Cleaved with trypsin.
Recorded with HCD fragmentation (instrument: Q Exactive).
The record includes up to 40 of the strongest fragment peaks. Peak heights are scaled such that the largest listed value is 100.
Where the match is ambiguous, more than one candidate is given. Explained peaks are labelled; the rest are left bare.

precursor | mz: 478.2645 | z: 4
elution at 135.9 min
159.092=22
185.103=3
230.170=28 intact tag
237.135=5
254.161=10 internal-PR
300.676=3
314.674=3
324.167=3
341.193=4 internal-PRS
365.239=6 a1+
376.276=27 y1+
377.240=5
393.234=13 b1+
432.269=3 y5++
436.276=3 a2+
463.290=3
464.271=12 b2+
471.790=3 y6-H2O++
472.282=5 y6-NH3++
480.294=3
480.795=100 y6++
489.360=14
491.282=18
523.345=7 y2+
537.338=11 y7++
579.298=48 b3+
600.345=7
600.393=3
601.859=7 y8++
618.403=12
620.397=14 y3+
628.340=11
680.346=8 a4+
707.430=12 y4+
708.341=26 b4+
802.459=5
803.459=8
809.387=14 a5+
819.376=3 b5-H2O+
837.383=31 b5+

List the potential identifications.
1) [+229.1629]-YADEEIPRSPFK[+229.1629] - 99%

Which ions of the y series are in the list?
y1, y2, y3, y4, y5, y6, y7 and y8.